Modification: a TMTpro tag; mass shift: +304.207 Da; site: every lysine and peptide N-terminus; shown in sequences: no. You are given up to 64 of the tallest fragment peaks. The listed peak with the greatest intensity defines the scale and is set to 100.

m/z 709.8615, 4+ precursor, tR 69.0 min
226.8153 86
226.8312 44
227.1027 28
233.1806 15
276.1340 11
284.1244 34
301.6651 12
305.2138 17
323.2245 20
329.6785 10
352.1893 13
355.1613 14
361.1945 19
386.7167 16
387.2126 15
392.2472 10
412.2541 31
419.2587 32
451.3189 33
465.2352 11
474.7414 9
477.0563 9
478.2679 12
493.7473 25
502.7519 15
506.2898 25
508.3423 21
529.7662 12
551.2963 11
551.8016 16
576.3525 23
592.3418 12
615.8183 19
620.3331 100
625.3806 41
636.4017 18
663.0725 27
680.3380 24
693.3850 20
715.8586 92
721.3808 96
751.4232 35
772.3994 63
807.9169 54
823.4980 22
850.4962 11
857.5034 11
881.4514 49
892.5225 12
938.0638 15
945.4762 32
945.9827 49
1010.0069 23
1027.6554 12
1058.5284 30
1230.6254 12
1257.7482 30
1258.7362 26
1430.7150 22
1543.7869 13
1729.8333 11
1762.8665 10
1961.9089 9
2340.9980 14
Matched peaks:
  227.1027 internal PE
  276.1340 internal GAF
  284.1244 internal PEG
  305.2138 whole tag
  355.1613 internal PEGA
  412.2541 y4^2
  419.2587 b1
  506.2898 b2
  551.2963 y6^2
  592.3418 a3
  615.8183 y7^2
  620.3331 b3
  680.3380 y8^2
  693.3850 a4
  715.8586 y9^2
  721.3808 b4
  772.3994 y10^2
  807.9169 y11^2
  823.4980 y4
  881.4514 y12^2
  945.4762 y14^2
  945.9827 y14^2 13C
  1010.0069 y15^2
  1058.5284 y16^2
  1230.6254 y7
  1430.7150 y9
  1543.7869 y10
Ranking:
- NSNTPEGAFAIAEEYDKSER (confidence 99%)
PTMs: only the fixed ones
Intensity explained: 56%
Bonds covered: 14 of 19
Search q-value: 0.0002
Protein: Competence protein ComL (comL, Q6MRG1)
Protein positions: 26-45
Protein's organism: Bdellovibrio bacteriovorus
Precursor neutral mass: 2835.417 Da

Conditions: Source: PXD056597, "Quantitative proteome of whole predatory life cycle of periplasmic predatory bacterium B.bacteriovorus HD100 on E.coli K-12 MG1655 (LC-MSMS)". The sample comes from Bdellovibrio bacteriovorus HD100. Sample details: strain: HD100 and K-12 MG1655; material: cell pellet; genotype: wild type; medium: Ca/HEPES buffer. Enzyme used for proteolysis: trypsin. Which instrument? Orbitrap Fusion Lumos.